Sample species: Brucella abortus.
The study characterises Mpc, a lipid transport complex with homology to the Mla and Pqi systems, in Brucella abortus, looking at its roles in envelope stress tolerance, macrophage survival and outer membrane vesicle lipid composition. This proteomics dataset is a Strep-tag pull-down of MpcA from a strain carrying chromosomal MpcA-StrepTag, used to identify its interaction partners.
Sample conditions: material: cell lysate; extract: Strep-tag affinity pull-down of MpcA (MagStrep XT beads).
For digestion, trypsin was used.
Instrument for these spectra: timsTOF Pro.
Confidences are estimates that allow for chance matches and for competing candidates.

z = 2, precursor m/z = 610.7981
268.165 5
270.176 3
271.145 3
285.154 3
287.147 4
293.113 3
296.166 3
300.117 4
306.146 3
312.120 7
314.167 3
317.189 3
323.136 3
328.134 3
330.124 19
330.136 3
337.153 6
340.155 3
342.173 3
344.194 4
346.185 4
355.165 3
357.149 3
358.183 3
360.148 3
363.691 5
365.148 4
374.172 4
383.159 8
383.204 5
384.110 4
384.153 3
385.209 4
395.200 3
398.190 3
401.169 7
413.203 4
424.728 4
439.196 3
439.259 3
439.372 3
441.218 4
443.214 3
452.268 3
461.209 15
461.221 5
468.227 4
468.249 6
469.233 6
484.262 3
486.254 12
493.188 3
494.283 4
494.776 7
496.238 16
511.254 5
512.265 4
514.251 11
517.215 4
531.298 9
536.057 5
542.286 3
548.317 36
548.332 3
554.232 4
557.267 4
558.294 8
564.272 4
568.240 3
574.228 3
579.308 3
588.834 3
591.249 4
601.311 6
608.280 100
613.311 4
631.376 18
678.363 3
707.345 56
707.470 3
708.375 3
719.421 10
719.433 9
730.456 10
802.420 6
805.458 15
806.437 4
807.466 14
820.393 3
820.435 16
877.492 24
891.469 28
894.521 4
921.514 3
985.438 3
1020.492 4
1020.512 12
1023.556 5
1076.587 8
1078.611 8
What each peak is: 312.120 = b3-H2O, 330.124 = b3, 346.185 = y3, 383.159 = b4-H2O, 385.209 = int AEAL, 401.169 = b4, 461.209 = y4, 486.254 = a5, 496.238 = b5-H2O, 514.251 = b5, 591.249 = y5-NH3, 608.280 = y5, 613.311 = b6, 707.345 = y6, 802.420 = y7-H2O, 820.435 = y7, 891.469 = y8, 1020.512 = y9
Peptide candidates:
1. EAEALVFDNGR - 99%
Modifications: none
Formula: C52H81N15O19
Calculated monoisotopic mass: 1219.5833 Da
Backbone bonds with an ion: 7 of 10
Neutral mass: 1219.582 Da
Order not fixed by the main ion series: E1-A2, N9-R11